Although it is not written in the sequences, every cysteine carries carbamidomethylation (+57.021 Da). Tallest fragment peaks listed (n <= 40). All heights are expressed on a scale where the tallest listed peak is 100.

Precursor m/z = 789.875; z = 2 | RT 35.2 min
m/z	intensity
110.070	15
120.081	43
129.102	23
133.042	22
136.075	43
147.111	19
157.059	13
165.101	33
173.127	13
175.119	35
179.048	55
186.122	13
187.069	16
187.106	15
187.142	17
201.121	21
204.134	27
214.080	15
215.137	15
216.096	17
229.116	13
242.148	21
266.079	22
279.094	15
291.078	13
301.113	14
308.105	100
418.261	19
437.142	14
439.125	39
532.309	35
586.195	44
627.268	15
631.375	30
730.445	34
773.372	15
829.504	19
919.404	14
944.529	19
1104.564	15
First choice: SSGENCDVVVNTLGK (secure)
Bonds covered: 9 of 14; Source protein: Polymeric immunoglobulin receptor (PIGR, P01833); Location: 274-288; Cleavage: one end was not made by the enzyme; Residues whose order the peaks leave open: S1-N5, T12-L13
Ions assigned: 129.102 [y1-H2O] | 133.042 [C(cam) immonium] | 147.111 [y1] | 157.059 [b2-H2O] | 186.122 [y2-H2O] | 187.106 [y2-NH3] | 204.134 [y2] | 214.080 [b3-H2O] | 301.113 [int. GEN] | 418.261 [y4] | 532.309 [y5] | 631.375 [y6] | 730.445 [y7] | 829.504 [y8] | 944.529 [y9] | 1104.564 [y10]

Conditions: Species of origin: Homo sapiens. Salivary proteins methanol/chloroform precipitated, FASP trypsin digestion, C18 desalting; nanoLC C18 (60 min 6-40% acetonitrile gradient) on Q Exactive Orbitrap, top-10 data-dependent acquisition, positive mode. Sample details: material: saliva. Enzyme: trypsin. Precursors were fragmented using HCD; instrument: Q Exactive.